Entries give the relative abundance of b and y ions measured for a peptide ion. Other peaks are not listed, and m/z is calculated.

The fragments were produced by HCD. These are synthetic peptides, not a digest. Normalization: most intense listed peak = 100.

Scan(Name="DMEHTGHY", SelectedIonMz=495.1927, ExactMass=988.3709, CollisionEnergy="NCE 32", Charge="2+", ms2=[(182.081,47,"y1"),(247.075,59,"b2"),(307.638,61,"y5^2+"),(319.140,64,"y2"),(372.159,26,"y6^2+"),(376.117,6,"b3"),(376.162,52,"y3"),(404.656,38,"b7^2+"),(437.679,31,"y7^2+"),(477.209,94,"y4"),(513.176,23,"b4"),(614.268,100,"y5"),(671.245,34,"b6"),(743.311,64,"y6"),(808.304,20,"b7")])

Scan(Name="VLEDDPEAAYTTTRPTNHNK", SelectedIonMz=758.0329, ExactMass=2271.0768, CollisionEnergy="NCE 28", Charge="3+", ms2=[(213.160,38,"b2"),(261.156,5,"y2"),(342.202,6,"b3"),(457.229,4,"b4"),(572.256,9,"b5"),(585.305,2,"y10^2+"),(666.836,7,"y11^2+"),(702.355,9,"y12^2+"),(710.358,4,"y6"),(737.873,10,"y13^2+"),(802.395,5,"y14^2+"),(850.921,100,"y15^2+"),(908.435,22,"y16^2+"),(965.948,46,"y17^2+"),(1030.469,89,"y18^2+"),(1068.554,3,"y9"),(1087.011,10,"y19^2+"),(1169.602,3,"y10"),(1332.666,4,"y11")])

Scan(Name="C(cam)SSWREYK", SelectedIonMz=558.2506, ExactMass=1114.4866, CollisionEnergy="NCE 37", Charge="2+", ms2=[(147.113,44,"y1"),(248.070,23,"b2"),(310.176,37,"y2"),(335.102,12,"b3"),(339.145,2,"b5^2+"),(403.666,3,"b6^2+"),(434.719,9,"y6^2+"),(478.235,8,"y7^2+"),(595.320,20,"y4"),(677.282,26,"b5"),(781.399,34,"y5"),(806.325,41,"b6"),(868.431,100,"y6"),(955.463,64,"y7"),(969.388,12,"b7")])

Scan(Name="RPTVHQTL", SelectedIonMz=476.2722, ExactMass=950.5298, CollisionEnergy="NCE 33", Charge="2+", ms2=[(132.102,9,"y1"),(233.150,12,"y2"),(254.161,3,"b2"),(296.172,20,"b5^2+"),(355.209,3,"b3"),(360.201,65,"b6^2+"),(361.208,3,"y3"),(410.725,28,"b7^2+"),(454.277,31,"b4"),(498.267,4,"y4"),(591.336,100,"b5"),(719.395,11,"b6")])

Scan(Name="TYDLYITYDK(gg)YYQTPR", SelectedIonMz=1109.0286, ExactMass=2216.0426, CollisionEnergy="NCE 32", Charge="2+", ms2=[(175.119,3,"y1"),(265.118,19,"b2"),(272.172,16,"y2"),(373.219,13,"y3"),(380.145,100,"b3"),(493.229,29,"b4"),(501.278,10,"y4"),(656.293,15,"b5"),(664.341,19,"y5"),(674.320,1,"y9^2+"),(724.844,2,"y10^2+"),(769.377,3,"b6"),(781.386,2,"y11^2+"),(827.405,21,"y6"),(870.424,2,"b7"),(1069.542,38,"y7"),(1184.569,34,"y8"),(1347.633,42,"y9"),(1448.680,99,"y10"),(1561.765,50,"y11"),(1724.828,17,"y12"),(1837.912,2,"y13"),(1952.939,2,"y14")])

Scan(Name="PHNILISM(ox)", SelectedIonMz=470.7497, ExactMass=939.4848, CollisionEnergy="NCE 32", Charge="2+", ms2=[(166.053,75,"y1"),(235.119,40,"b2"),(253.085,100,"y2"),(349.162,32,"b3"),(366.169,5,"y3"),(462.246,50,"b4"),(575.330,47,"b5"),(688.414,10,"b6"),(775.446,2,"b7")])

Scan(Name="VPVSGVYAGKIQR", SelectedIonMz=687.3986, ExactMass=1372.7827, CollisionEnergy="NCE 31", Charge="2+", ms2=[(175.119,6,"y1"),(197.128,44,"b2"),(296.197,11,"b3"),(303.178,3,"y2"),(383.229,7,"b4"),(416.262,5,"y3"),(440.250,16,"b5"),(496.288,3,"y9^2+"),(539.319,9,"b6"),(539.804,26,"y10^2+"),(544.357,3,"y4"),(589.338,9,"y11^2+"),(601.378,17,"y5"),(637.864,100,"y12^2+"),(672.415,23,"y6"),(702.382,2,"b7"),(773.419,2,"b8"),(835.478,43,"y7"),(934.547,9,"y8"),(958.536,1,"b10"),(991.568,23,"y9"),(1078.600,54,"y10"),(1177.669,24,"y11"),(1274.722,4,"y12")])

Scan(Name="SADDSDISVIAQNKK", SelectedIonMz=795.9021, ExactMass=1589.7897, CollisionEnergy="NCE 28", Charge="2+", ms2=[(147.113,10,"y1"),(159.076,19,"b2"),(274.103,15,"b3"),(275.208,10,"y2"),(389.130,17,"b4"),(389.251,15,"y3"),(476.162,9,"b5"),(517.309,15,"y4"),(558.325,3,"y10^2+"),(588.346,55,"y5"),(591.189,43,"b6"),(601.841,19,"y11^2+"),(659.354,18,"y12^2+"),(701.430,49,"y6"),(704.273,19,"b7"),(716.868,32,"y13^2+"),(752.386,8,"y14^2+"),(791.305,8,"b8"),(800.499,27,"y7"),(887.531,100,"y8"),(890.374,6,"b9"),(1000.615,29,"y9"),(1003.458,5,"b10"),(1074.495,2,"b11"),(1115.642,21,"y10"),(1202.674,19,"y11"),(1317.701,6,"y12"),(1432.728,6,"y13")])

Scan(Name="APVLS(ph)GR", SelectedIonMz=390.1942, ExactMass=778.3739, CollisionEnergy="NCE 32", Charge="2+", ms2=[(169.097,100,"b2"),(175.119,87,"y1"),(232.140,48,"y2"),(256.615,3,"y4^2+"),(268.166,15,"b3"),(354.676,76,"y6^2+"),(399.139,19,"y3"),(512.223,20,"y4"),(708.344,6,"y6")])

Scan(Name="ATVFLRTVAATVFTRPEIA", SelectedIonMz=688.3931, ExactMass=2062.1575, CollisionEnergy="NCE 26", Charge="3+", ms2=[(173.092,5,"b2"),(203.139,6,"y2"),(417.229,6,"y7^2+"),(429.234,9,"y4"),(444.769,4,"b8^2+"),(480.287,5,"b9^2+"),(515.806,7,"b10^2+"),(532.313,3,"b5"),(566.330,15,"b11^2+"),(585.336,10,"y5"),(686.383,29,"y6"),(688.383,100,"y13^2+"),(766.433,4,"y14^2+"),(817.972,28,"b15^2+"),(833.452,91,"y7"),(888.530,9,"b8"),(896.509,7,"y16^2+"),(931.020,22,"b17^2+"),(932.520,20,"y8"),(946.044,7,"y17^2+"),(959.567,8,"b9"),(987.562,10,"b18^2+"),(1030.604,11,"b10"),(1033.568,9,"y9"),(1104.605,3,"y10"),(1131.652,15,"b11"),(1230.720,8,"b12")])

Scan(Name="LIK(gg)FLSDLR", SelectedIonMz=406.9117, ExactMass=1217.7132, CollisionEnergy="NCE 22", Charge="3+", ms2=[(175.119,2,"y1"),(227.175,17,"b2"),(235.160,4,"b3^2+"),(245.635,9,"y4^2+"),(288.203,46,"y2"),(302.177,4,"y5^2+"),(308.694,3,"b4^2+"),(365.237,3,"b5^2+"),(403.230,20,"y3"),(408.753,2,"b6^2+"),(469.313,5,"b3"),(490.262,100,"y4"),(496.780,40,"y7^2+"),(553.322,12,"y8^2+"),(603.346,19,"y5"),(616.382,17,"b4"),(729.466,3,"b5"),(750.414,7,"y6")])